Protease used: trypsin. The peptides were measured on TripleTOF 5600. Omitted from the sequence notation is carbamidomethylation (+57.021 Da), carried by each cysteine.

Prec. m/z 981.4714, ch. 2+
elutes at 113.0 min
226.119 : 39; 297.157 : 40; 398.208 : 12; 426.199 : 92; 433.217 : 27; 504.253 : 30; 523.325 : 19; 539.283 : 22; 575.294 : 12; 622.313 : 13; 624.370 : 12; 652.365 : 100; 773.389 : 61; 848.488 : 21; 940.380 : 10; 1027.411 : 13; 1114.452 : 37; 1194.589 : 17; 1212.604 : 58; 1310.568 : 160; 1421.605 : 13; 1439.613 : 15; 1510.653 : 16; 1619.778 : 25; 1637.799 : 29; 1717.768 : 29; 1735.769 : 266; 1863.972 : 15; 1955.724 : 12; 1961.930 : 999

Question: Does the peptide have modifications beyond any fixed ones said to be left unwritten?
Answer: Yes, phosphorylation on S11.

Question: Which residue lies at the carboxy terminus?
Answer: R, arginine.

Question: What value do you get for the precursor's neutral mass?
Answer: Subtract 1.00728 from the m/z and multiply the result by 2: 1960.928 Da.

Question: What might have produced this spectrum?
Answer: ILPQAEPVSSS[+79.9663]PTAASGNR
Chance of being right: 95%

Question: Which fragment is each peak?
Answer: {"226.119": "internal-PQ", "297.157": "internal-PQA", "426.199": "internal-PQAE", "433.217": "y4", "504.253": "y5", "523.325": "b5", "575.294": "y6", "624.370": "a6", "652.365": "b6", "773.389": "y8", "848.488": "b8", "940.380": "y9", "1027.411": "y10", "1114.452": "y11", "1212.604": "y13-98", "1310.568": "y13", "1421.605": "y14-18", "1439.613": "y14", "1510.653": "y15", "1637.799": "y17-98", "1717.768": "y17-18", "1735.769": "y17", "1961.930": "precursor"}

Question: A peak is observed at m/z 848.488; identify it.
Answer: m/z 848.488 is due to b8, that is, the first 8 residues (ILPQAEPV), charge 1+.

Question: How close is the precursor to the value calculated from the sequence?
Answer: Calc. m/z 981.4700, error +1.4 ppm.

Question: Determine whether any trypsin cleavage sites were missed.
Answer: Count: 0.